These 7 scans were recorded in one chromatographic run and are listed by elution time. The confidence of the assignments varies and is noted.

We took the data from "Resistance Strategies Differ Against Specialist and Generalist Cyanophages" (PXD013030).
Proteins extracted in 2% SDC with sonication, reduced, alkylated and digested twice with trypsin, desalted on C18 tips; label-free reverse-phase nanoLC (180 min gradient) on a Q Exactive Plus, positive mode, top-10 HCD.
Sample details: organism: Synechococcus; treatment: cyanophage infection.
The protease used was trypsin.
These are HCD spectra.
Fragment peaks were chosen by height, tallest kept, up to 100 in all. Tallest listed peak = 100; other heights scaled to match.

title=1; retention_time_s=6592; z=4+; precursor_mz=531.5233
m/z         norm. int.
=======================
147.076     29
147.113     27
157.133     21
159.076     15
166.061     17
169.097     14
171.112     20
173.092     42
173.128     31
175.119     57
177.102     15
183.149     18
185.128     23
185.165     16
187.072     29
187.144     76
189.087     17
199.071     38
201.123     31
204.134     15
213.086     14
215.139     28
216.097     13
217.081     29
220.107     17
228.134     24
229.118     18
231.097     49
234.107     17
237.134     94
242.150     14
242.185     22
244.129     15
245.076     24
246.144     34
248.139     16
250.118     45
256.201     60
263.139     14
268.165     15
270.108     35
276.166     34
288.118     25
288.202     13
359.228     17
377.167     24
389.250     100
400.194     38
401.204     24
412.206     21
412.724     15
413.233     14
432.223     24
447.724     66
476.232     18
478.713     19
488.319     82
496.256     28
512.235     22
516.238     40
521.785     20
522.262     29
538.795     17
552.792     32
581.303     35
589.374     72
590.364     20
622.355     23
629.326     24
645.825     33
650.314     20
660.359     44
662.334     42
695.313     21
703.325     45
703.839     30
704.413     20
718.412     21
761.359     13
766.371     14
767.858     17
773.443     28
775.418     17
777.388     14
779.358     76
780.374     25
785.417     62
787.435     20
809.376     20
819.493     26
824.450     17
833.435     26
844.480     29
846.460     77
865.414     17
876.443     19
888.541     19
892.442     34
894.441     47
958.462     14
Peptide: KGDTAGVHGAPLGEDETVLTR (confidence 0.99)
Elemental formula: C89H147N27O33
What each peak is: 169.097 (b2-NH3), 175.119 (y1), 228.134 (internal-AGV), 268.165 (internal-PLG), 270.108 (internal-DTA-H2O), 276.166 (y2), 288.118 (internal-DTA), 389.250 (y3), 412.206 (b9(2+)), 447.724 (b10(2+)), 488.319 (y4), 496.256 (b11(2+)), 512.235 (b16(3+)), 552.792 (b12(2+)), 581.303 (b13(2+)), 629.326 (b7), 645.825 (b14(2+)), 718.412 (y6), 767.858 (b16(2+)), 809.376 (b17-H2O(2+)), 833.435 (y7), 894.441 (b10)

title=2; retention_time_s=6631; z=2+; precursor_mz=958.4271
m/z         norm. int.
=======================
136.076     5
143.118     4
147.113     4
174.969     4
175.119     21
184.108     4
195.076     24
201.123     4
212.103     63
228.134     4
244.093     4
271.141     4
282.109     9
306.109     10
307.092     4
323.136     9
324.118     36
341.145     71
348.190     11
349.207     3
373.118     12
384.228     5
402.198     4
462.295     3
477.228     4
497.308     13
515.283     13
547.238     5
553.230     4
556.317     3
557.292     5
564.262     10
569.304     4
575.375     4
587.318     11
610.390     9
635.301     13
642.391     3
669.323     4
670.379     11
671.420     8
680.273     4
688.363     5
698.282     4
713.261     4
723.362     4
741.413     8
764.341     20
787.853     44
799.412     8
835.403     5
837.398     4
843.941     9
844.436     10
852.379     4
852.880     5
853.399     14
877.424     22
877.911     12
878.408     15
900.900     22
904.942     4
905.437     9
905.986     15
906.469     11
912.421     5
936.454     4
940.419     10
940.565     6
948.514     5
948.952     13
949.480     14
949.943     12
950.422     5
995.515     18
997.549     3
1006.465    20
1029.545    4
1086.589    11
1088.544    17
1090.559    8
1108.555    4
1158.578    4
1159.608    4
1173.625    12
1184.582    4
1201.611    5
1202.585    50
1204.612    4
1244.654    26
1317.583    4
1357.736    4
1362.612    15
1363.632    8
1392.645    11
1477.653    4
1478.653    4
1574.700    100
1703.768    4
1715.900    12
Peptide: NPEPDC(cam)PVEIEASESNK at M+1 (confidence 0.99)
Elemental formula: C78H123N21O33S
What each peak is: 147.113 (y1), 184.108 (a2), 195.076 (b2-NH3), 212.103 (b2), 323.136 (b3-H2O), 324.118 (b3-NH3), 341.145 (b3), 348.190 (y3), 373.118 (internal-PDC(cam)), 477.228 (y4), 547.238 (y5-NH3), 553.230 (b5), 564.262 (y5), 635.301 (y6), 698.282 (internal-PDC(cam)PVE), 713.261 (b6), 764.341 (y7), 787.853 (y14(2+)), 852.379 (y15(2+)), 852.880 (y15(2+) M+1), 877.424 (y8), 900.900 (y16(2+)), 1006.465 (y9), 1184.582 (y11-H2O), 1202.585 (y11), 1362.612 (y12), 1477.653 (y13), 1478.653 (y13 M+1), 1574.700 (y14), 1703.768 (y15)

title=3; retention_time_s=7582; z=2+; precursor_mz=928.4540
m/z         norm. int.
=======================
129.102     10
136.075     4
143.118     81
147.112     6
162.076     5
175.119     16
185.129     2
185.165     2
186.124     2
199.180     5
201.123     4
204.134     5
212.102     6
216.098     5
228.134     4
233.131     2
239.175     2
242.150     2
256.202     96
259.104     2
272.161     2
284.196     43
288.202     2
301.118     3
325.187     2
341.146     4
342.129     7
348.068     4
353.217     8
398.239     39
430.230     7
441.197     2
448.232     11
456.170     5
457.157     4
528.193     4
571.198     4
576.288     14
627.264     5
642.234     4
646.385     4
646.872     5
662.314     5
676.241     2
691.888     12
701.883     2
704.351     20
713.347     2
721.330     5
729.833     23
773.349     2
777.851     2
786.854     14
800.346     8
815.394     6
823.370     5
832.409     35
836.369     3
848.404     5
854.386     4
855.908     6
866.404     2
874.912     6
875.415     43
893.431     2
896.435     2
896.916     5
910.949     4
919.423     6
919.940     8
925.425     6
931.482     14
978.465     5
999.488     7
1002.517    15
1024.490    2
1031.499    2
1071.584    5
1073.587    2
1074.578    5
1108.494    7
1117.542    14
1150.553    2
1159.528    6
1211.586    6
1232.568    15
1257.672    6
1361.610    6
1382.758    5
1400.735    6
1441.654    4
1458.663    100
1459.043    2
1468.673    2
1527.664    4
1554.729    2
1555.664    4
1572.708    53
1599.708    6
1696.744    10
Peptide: (cam)-LLNPEDDAVQQQC(cam)LR (confidence 0.65)
What each peak is: 143.118 (a1), 175.119 (y1), 212.102 (internal-NP), 228.134 (internal-LN), 256.202 (a2), 284.196 (b2), 288.202 (y2), 325.187 (internal-LNP), 341.146 (internal-NPE), 342.129 (internal-PED), 398.239 (b3), 448.232 (y3), 456.170 (internal-NPED), 457.157 (internal-PEDD), 528.193 (internal-PEDDA), 576.288 (y4), 627.264 (internal-PEDDAV), 704.351 (y5), 729.833 (y12(2+)), 777.851 (y13-H2O(2+)), 786.854 (y13(2+)), 832.409 (y6), 836.369 (b7-H2O), 854.386 (b7), 919.940 (precursor-NH3(2+)), 925.425 (b8), 931.482 (y7), 1002.517 (y8), 1024.490 (b9), 1117.542 (y9), 1232.568 (y10), 1361.610 (y11), 1458.663 (y12), 1555.664 (y13-NH3), 1572.708 (y13)

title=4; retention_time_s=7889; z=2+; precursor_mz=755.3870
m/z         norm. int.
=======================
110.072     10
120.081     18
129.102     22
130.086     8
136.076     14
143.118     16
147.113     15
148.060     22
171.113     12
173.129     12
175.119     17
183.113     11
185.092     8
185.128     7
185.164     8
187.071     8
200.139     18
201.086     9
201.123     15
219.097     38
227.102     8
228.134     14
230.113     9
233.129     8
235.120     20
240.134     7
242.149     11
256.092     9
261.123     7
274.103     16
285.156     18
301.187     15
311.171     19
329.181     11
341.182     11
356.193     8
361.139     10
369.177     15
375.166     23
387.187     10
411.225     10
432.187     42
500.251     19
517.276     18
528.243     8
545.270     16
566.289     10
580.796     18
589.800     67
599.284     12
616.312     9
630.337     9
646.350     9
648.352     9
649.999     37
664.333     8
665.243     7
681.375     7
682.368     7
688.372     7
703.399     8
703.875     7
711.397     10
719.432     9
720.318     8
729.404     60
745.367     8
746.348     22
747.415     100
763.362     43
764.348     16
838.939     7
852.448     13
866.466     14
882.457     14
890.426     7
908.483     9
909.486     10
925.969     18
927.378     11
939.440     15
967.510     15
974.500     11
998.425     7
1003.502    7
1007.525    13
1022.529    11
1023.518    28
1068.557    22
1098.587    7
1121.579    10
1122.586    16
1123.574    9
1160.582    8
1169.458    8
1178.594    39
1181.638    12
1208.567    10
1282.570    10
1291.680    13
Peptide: HPAIQTVPYNGLAE (confidence 0.99)
Elemental formula: C68H104N18O21
What each peak is: 110.072 (Imm-H), 136.076 (Imm-Y), 148.060 (y1), 201.086 (y2-H2O), 219.097 (y2), 235.120 (b2), 242.149 (internal-GLA), 285.156 (internal-NGL), 311.171 (internal-QTV-H2O), 329.181 (internal-QTV), 356.193 (internal-NGLA), 375.166 (internal-PYN), 432.187 (internal-PYNG), 545.270 (internal-PYNGL), 580.796 (b11-H2O(2+)), 589.800 (b11(2+)), 616.312 (internal-PYNGLA), 630.337 (b6-H2O), 646.350 (b12(2+)), 648.352 (b6), 729.404 (b7-H2O), 747.415 (b7), 763.362 (y7), 1007.525 (b9), 1121.579 (b10), 1160.582 (b11-H2O), 1178.594 (b11), 1291.680 (b12)

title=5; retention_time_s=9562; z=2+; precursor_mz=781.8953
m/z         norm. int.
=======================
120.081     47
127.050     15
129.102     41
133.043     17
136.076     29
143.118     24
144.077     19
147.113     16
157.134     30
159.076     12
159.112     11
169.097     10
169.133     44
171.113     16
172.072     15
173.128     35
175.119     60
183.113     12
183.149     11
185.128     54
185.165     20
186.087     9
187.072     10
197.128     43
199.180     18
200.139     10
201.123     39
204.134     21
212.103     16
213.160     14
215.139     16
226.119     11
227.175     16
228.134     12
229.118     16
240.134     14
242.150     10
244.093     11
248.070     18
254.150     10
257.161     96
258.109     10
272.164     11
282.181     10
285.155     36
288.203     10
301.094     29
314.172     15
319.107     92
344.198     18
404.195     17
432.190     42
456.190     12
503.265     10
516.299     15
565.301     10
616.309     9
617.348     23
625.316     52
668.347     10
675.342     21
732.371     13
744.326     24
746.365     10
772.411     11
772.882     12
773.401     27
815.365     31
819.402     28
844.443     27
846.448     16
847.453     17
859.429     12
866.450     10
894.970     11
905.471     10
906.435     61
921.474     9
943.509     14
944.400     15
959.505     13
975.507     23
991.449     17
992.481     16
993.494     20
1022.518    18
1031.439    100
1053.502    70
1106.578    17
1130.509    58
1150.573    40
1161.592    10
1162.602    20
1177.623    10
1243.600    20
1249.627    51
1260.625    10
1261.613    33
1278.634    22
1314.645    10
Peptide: (cam)-NIQGATDLQDFVGK (confidence 0.75)
What each peak is: 120.081 (Imm-F), 129.102 (y1-H2O), 144.077 (a1), 147.113 (y1), 172.072 (b1), 204.134 (y2), 257.161 (a2), 285.155 (b2), 565.301 (y5), 675.342 (y6-H2O), 772.882 (precursor-H2O(2+)), 921.474 (y8), 1022.518 (y9), 1150.573 (y11), 1260.625 (y12-H2O), 1261.613 (y12-NH3), 1278.634 (y12)

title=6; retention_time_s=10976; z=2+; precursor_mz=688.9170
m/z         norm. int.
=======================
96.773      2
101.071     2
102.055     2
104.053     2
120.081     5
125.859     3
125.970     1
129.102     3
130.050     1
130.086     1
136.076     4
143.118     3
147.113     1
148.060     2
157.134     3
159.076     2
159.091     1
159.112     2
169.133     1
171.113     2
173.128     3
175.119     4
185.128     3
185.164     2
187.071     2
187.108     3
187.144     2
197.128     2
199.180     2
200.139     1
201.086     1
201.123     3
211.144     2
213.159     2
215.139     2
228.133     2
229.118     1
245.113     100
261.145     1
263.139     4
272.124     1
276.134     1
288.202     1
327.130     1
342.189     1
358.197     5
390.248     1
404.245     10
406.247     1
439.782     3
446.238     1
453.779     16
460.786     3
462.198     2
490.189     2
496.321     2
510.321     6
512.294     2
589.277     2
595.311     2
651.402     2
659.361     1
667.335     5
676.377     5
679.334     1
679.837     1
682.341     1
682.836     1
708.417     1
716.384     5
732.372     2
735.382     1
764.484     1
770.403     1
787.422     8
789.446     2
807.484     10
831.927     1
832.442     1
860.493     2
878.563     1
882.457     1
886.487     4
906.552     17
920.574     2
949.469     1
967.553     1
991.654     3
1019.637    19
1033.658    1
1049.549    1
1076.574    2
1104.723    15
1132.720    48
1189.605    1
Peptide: GQRPVLGVVLLPE (confidence 0.99)
Elemental formula: C63H109N17O17
What each peak is: 101.071 (Imm-Q), 102.055 (Imm-E), 130.050 (y1-H2O), 143.118 (internal-LG-CO), 148.060 (y1), 169.133 (internal-PV-CO), 171.113 (internal-LG), 185.164 (internal-VL-CO), 197.128 (internal-PV), 211.144 (internal-LP), 213.159 (internal-VL), 245.113 (y2), 342.189 (b3), 358.197 (y3), 404.245 (b8(2+)), 453.779 (b9(2+)), 510.321 (b10(2+)), 708.417 (b7), 807.484 (b8), 878.563 (a9), 906.552 (b9), 920.574 (y9-H2O), 1019.637 (b10), 1104.723 (a11), 1132.720 (b11)

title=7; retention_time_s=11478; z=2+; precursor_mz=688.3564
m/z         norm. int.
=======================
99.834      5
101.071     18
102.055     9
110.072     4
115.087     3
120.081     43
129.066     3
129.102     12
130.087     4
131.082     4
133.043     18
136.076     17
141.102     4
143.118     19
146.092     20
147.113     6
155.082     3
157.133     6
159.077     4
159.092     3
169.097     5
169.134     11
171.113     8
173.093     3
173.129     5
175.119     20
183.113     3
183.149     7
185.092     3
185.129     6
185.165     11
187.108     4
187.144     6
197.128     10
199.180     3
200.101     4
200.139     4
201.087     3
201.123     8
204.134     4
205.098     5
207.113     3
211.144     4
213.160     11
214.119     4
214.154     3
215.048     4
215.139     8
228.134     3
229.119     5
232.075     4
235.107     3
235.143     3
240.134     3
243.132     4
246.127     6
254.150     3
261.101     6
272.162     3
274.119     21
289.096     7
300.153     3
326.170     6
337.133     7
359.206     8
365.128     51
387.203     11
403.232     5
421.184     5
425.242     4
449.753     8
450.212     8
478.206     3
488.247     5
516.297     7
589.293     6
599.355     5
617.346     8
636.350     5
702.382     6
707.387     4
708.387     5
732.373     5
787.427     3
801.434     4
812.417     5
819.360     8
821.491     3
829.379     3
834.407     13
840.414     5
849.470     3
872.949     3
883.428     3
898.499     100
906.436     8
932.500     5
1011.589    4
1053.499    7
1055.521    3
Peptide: FGC(cam)IPVIADLDR (confidence 0.99)
Elemental formula: C61H98N16O18S
What each peak is: 120.081 (Imm-F), 133.043 (Imm-C(cam)), 175.119 (y1), 205.098 (b2), 300.153 (internal-IAD), 337.133 (a3), 365.128 (b3), 403.232 (y3), 449.753 (y8(2+)), 478.206 (b4), 589.293 (y5), 702.382 (y6), 787.427 (b7), 801.434 (y7), 898.499 (y8), 1011.589 (y9)